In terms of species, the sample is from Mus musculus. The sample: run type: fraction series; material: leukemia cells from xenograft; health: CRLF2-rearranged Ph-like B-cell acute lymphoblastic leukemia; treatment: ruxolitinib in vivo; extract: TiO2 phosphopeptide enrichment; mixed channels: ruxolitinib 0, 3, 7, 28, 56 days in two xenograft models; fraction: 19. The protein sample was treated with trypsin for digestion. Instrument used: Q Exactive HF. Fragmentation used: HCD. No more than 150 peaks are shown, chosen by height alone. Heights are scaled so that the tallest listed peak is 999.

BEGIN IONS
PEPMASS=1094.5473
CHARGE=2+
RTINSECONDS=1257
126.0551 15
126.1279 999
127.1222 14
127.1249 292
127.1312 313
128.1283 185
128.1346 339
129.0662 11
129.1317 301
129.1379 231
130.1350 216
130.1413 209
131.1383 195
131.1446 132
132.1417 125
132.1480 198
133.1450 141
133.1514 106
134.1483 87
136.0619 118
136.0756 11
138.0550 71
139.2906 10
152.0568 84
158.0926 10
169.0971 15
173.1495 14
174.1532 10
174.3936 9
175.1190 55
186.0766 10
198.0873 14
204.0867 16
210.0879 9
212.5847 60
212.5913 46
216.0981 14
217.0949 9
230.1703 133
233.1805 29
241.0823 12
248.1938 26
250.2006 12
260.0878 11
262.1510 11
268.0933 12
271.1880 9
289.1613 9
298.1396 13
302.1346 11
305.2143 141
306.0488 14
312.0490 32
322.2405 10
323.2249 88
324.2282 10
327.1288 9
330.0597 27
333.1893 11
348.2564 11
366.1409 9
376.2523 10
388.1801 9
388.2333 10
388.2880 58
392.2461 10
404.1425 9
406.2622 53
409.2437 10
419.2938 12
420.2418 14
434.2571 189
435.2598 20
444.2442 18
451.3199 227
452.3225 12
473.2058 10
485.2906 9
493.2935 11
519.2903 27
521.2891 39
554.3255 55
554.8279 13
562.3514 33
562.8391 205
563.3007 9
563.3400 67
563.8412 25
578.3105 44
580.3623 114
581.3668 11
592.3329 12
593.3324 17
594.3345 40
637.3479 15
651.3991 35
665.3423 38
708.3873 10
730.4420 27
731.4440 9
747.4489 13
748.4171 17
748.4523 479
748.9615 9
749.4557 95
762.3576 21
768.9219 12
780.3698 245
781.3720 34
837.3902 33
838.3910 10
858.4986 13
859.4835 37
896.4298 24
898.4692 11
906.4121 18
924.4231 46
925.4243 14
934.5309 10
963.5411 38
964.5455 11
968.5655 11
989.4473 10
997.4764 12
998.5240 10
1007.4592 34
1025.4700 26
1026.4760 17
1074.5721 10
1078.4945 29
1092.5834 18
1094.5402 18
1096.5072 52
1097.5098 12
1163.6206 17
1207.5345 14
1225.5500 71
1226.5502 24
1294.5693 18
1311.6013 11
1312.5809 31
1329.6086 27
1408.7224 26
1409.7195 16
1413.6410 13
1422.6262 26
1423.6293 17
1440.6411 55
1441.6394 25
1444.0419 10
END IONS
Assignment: (tmtpro)-ESGSDGSTAESQPAEK(tmtpro)
Probability correct: 0.99
Precursor mass error: +0.6 ppm
Cleavages seen: 15 of 15
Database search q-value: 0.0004
Taxon: Mus musculus
Precursor neutral mass: 2187.080 Da
Order not shown by the fragments: none
Fragment annotation: 451.3199 [y1], 580.3623 [y2], 651.3991 [y3], 748.4523 [y4], 963.5411 [y6], 1092.5834 [y7], 1163.6206 [y8], 1408.7224 [y11], 434.2571 [b1], 521.2891 [b2], 578.3105 [b3], 665.3423 [b4], 780.3698 [b5], 837.3902 [b6], 924.4231 [b7], 1025.4700 [b8], 1096.5072 [b9], 1225.5500 [b10], 1312.5809 [b11], 1440.6411 [b12], 562.3514 [y2-18], 730.4420 [y4-18], 858.4986 [y5-18], 859.4835 [y5-17], 1074.5721 [y7-18], 762.3576 [b5-18], 906.4121 [b7-18], 1007.4592 [b8-18], 1078.4945 [b9-18], 1207.5345 [b10-18], 1294.5693 [b11-18], 1422.6262 [b12-18], 406.2622 [a1], 493.2935 [a2], 637.3479 [a4], 896.4298 [a7], 997.4764 [a8], 1094.5402 [p^2], 169.0971 [internal PA], 198.0873 [internal SQ-18], 216.0981 [internal SQ], 260.0878 [internal GSD], 298.1396 [internal PAE], 302.1346 [internal TAE], 305.2143 [whole tag], 126.1279 [reporter ion], 127.1222 [reporter ion], 127.1249 [reporter ion], 127.1312 [reporter ion], 128.1283 [reporter ion], 128.1346 [reporter ion], 129.1317 [reporter ion], 129.1379 [reporter ion], 130.1350 [reporter ion], 130.1413 [reporter ion], 131.1383 [reporter ion], 131.1446 [reporter ion], 132.1417 [reporter ion], 132.1480 [reporter ion], 133.1450 [reporter ion], 133.1514 [reporter ion], 134.1483 [reporter ion], 435.2598 [b1+i], 452.3225 [y1+i], 581.3668 [y2+i], 731.4440 [y4-18+i], 749.4557 [y4+i], 781.3720 [b5+i], 838.3910 [b6+i], 925.4243 [b7+i], 964.5455 [y6+i], 1026.4760 [b8+i], 1097.5098 [b9+i], 1226.5502 [b10+i], 1409.7195 [y11+i], 1423.6293 [b12-18+i], 1441.6394 [b12+i]